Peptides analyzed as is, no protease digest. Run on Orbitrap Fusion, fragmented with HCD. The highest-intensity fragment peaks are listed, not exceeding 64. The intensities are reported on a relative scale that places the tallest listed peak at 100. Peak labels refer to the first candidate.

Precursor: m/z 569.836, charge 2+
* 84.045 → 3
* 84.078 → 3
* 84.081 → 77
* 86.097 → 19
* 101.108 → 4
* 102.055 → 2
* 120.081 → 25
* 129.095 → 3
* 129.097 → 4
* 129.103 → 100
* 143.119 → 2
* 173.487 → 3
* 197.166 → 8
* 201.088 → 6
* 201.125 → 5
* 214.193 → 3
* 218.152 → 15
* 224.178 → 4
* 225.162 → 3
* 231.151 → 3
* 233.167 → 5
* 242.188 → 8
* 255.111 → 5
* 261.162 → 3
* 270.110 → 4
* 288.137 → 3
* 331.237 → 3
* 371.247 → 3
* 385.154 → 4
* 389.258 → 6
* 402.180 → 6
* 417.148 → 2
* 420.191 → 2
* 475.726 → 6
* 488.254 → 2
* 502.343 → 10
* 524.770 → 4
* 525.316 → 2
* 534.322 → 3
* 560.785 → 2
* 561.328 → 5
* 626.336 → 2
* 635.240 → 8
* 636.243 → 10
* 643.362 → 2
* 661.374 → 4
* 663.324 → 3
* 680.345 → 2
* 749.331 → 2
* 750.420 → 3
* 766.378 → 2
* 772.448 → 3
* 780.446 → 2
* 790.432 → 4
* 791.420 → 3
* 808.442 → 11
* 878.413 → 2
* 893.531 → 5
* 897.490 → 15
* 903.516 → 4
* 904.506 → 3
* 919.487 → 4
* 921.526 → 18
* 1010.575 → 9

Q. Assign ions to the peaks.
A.
  84.081 immonium K-NH3
  86.097 immonium L/I
  101.108 a_1+
  120.081 immonium F
  201.125 y_2-NH3+
  214.193 a_2+
  218.152 y_2+
  224.178 b_2-H2O+
  225.162 b_2-NH3+
  242.188 b_2+
  331.237 y_3+
  371.247 b_3-H2O+
  389.258 b_3+
  420.191 int. FNGT
  525.316 b_9++
  561.328 prec-NH3++
  643.362 b_6-H2O+
  661.374 b_6+
  750.420 y_7+
  780.446 a_7+
  790.432 b_7-H2O+
  791.420 b_7-NH3+
  808.442 b_7+
  893.531 a_8+
  897.490 y_8+
  903.516 b_8-H2O+
  904.506 b_8-NH3+
  921.526 b_8+
  1010.575 y_9+

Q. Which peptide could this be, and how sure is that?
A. KLFNGTFLKA 99%

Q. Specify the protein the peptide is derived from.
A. Vacuolar fusion protein CCZ1 homolog (CCZ1, P86791), residues 146 to 155.

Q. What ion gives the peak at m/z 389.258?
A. Ion b_3+ is the peak at m/z 389.258: the first 3 residues (KLF), charge 1+.

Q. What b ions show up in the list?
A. b2, b3, b6, b7, b8 and b9.